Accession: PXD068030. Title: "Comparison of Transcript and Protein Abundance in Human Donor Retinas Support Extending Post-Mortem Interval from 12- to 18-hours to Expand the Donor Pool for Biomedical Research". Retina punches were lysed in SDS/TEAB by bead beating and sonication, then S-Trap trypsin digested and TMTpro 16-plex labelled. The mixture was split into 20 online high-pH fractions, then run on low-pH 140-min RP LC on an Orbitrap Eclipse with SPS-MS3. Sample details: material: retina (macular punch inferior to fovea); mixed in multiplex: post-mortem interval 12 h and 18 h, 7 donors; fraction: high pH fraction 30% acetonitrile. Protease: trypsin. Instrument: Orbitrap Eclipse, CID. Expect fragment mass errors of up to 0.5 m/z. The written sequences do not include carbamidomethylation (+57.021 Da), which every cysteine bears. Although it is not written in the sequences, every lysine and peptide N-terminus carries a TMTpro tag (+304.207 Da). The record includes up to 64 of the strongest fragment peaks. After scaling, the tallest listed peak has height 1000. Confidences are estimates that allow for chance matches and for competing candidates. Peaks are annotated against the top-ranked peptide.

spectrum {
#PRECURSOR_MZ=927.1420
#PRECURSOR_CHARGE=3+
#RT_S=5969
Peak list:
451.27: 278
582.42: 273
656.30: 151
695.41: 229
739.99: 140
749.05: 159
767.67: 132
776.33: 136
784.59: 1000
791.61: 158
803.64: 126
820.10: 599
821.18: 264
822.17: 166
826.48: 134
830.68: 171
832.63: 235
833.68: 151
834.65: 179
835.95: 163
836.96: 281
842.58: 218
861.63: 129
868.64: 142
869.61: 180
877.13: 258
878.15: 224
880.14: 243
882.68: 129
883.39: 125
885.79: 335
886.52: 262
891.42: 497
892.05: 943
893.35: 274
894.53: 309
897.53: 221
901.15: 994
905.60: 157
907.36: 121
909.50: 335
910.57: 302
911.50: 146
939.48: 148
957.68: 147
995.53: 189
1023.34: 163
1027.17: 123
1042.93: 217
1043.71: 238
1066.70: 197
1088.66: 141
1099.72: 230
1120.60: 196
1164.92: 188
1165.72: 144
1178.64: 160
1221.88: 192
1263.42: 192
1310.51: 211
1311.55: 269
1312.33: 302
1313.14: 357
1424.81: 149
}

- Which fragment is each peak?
  y1 +K 451.27, y2 +M 582.42, y3 +L 695.41, y4 +H 832.63, y5 +Y 995.53, y6 +A 1066.70, y10++ 791.61, y15++ 1088.66, b6 939.48, b9 +MQL 1311.55, b9++ 656.30, b10 +I 1424.81, b15++ 1042.93, b16++ +L 1099.72, b17++ +M 1164.92, y7-NH3 1178.64, y4 isotope 833.68

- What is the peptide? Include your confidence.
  {"GIEYGDMQLICEAYHLMK": "very high, 99%"}

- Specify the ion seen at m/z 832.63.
  m/z 832.63 represents y4, namely the last 4 residues (HLMK), charge 1+.